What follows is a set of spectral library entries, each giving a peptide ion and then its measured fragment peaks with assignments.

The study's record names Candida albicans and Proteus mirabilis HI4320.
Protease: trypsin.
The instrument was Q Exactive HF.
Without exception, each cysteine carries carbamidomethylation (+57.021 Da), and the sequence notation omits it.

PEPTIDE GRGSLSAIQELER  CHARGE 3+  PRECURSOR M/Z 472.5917
120.081	52	?
129.102	67	?
130.086	39	?
136.075	47	?
141.102	12	?
141.138	14	?
143.117	29	?
147.112	52	?
151.779	11	?
158.092	15	y(1)-17
163.931	12	?
169.133	98	?
171.112	13	?
175.119	100	y(1)
181.096	13	?
193.096	15	?
197.128	80	?
199.180	13	?
215.139	13	?
227.116	12	?
234.144	14	?
245.129	11	?
255.114	12	?
287.135	16	y(2)-17
344.315	12	?
389.239	13	?
417.245	36	y(3)
418.230	63	?
492.294	12	?
540.287	15	b(6)-18
541.283	13	?
546.286	35	y(4)
551.317	15	?
558.297	22	b(6)
601.342	81	a(7)
629.329	73	b(7)
634.298	13	?
650.313	20	?
657.315	30	y(5)-17
674.344	48	y(5)
714.431	18	?
749.396	17	?
1147.276	14	?
Confidence: almost certain

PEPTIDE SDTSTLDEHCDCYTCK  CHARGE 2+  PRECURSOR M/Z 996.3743
129.102	34	y(1)-18
130.086	21	y(1)-17
133.043	21	immonium C(cam)
136.075	23	immonium Y
147.113	31	y(1)
157.060	20	?
171.076	31	TS-18 internal
175.071	17	a(2)
187.143	9	?
189.086	15	TS internal
203.066	61	b(2)
217.081	11	DT internal
227.102	7	?
249.096	8	EH-18 internal
254.113	13	?
258.111	11	?
262.085	20	TC internal
267.108	9	EH internal
271.123	9	?
272.122	14	?
276.118	7	a(3)
286.102	30	b(3)-18
289.132	20	y(2)-18
290.113	12	y(2)-17
294.179	11	?
298.097	9	HC internal
304.114	45	b(3)
307.143	100	y(2)
355.123	21	?
373.134	25	b(4)-18
382.136	8	DEH internal
408.190	57	y(3)
413.121	12	HCD internal
417.197	13	STLD internal
436.093	12	CDC internal
438.161	14	?
456.170	26	?
474.180	23	b(5)-18
520.276	39	?
542.166	9	DEHC internal
569.259	9	?
571.251	17	y(4)
657.190	9	?
731.285	38	y(5)
736.219	7	?
819.255	9	?
841.500	8	?
846.301	19	y(6)
930.289	8	?
932.436	24	?
958.403	10	?
986.398	9	b(9)
1006.341	38	y(7)
1143.397	31	y(8)
1145.386	7	?
1151.658	8	?
1254.422	9	y(9)-18
1261.440	8	?
1272.439	13	y(9)
1387.471	25	y(10)
1389.449	9	?
1421.475	7	b(12)
1500.576	14	?
1501.545	9	?
Confidence: almost certain

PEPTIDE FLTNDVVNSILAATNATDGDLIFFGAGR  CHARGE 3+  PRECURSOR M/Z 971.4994
120.081	91	immonium F
136.076	11	?
147.113	8	?
155.082	7	?
158.093	15	y(1)-17
159.091	19	?
175.087	22	?
175.119	23	y(1)
185.129	12	LA internal
201.124	9	SI internal
215.139	8	LT internal
216.097	25	TN internal
226.118	10	?
227.102	16	?
227.175	8	IL internal
230.077	10	ND internal
232.140	21	y(2)
233.165	45	a(2)
251.150	11	?
261.160	24	b(2)
283.141	14	VNS-18 internal
287.136	10	ATN internal
301.152	9	VNS internal
302.826	13	?
303.177	8	y(3)
306.161	12	?
315.166	12	NSI internal
326.171	9	?
329.145	10	NDV internal
331.122	24	TND internal
334.153	14	?
360.199	48	y(4)
429.209	9	?
430.196	11	TNDV internal
444.212	10	LTND internal
507.269	40	y(5)
517.294	8	?
543.285	8	?
573.264	11	b(5)-18
574.251	9	b(5)-17
588.330	8	?
591.279	12	b(5)
627.310	11	?
637.315	8	y(6)-17
654.336	100	y(6)
673.322	10	b(6)-17
690.343	14	b(6)
767.418	35	y(7)
784.377	12	?
789.412	11	b(7)
880.505	46	y(8)
915.416	10	?
990.484	16	b(9)
995.527	13	y(9)
1014.476	7	?
1052.552	51	y(10)
1085.551	7	b(10)-18
1086.555	8	b(10)-17
1143.530	12	?
1167.581	29	y(11)
1268.626	39	y(12)
1339.652	16	y(13)
1453.719	10	y(14)
1454.698	9	?
Confidence: almost certain

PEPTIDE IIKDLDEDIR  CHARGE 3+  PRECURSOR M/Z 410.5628
120.081	65	?
129.102	100	?
130.086	15	?
136.076	12	?
139.087	6	?
143.118	9	?
147.113	14	?
155.118	5	?
157.097	12	?
157.134	15	?
158.092	17	y(1)-17
159.113	7	?
175.119	64	y(1)
183.113	12	?
185.128	6	?
185.164	7	?
199.180	13	a(2)
201.123	16	?
204.135	6	?
205.098	5	?
217.445	5	?
221.101	5	?
226.119	9	?
228.133	6	?
232.140	10	?
233.164	6	?
234.145	4	?
249.097	12	?
267.116	6	?
271.175	9	y(2)-17
274.187	8	?
288.203	93	y(2)
300.619	5	?
302.809	12	?
359.239	19	?
371.087	12	?
379.207	18	?
398.182	6	?
403.230	7	y(3)
417.251	5	?
436.231	12	?
442.274	5	?
472.250	5	?
472.325	28	?
521.286	6	?
530.335	7	?
532.272	10	y(4)
533.251	12	?
550.272	23	?
560.305	5	?
561.241	5	?
571.395	19	?
572.389	5	?
627.204	5	?
629.407	11	?
636.325	5	?
647.299	8	y(5)
663.360	7	?
672.447	5	?
682.417	5	?
720.380	17	?
760.378	12	y(6)
875.414	19	y(7)
876.406	9	?
Confidence: almost certain